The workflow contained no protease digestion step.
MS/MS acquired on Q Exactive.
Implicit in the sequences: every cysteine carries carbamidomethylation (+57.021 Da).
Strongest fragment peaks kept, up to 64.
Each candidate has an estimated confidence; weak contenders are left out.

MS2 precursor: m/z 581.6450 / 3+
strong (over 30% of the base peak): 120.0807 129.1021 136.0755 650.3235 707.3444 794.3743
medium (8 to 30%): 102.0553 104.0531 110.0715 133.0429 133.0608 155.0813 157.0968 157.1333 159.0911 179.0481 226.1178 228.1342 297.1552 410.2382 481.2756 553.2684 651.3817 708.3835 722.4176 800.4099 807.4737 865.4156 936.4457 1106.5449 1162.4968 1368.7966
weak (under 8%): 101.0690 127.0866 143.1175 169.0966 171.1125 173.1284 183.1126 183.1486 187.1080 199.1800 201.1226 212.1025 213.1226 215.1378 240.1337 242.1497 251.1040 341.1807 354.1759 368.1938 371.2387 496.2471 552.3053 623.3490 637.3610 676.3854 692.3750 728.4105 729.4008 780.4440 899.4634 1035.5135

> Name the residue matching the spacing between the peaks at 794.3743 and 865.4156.
A difference of 71.0413 is observed; it matches alanine (A), residue mass 71.0371.

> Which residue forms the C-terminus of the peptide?
That is arginine (R).

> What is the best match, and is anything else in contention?
GVAPQALAVAASGPGSSFR
Reliability: 99%

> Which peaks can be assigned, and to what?
496.2471 (y4), 553.2684 (y5), 650.3235 (y6), 707.3444 (y7), 354.1759 (y7++), 794.3743 (y8), 865.4156 (y9), 936.4457 (y10), 1035.5135 (y11), 1106.5449 (y12), 157.0968 (b2), 228.1342 (b3), 637.3610 (b7), 807.4737 (b9), 129.1021 (a2), 127.0866 (int. GP-CO), 143.1175 (int. VA-CO), 155.0813 (int. GP), 169.0966 (int. AP), 171.1125 (int. VA), 212.1025 (int. GPG), 226.1178 (int. PQ), 242.1497 (int. AVA), 297.1552 (int. APQ), 368.1938 (int. APQA), 410.2382 (int. PQAL), 481.2756 (int. PQALA), 101.0690 (immonium Q), 120.0807 (immonium F)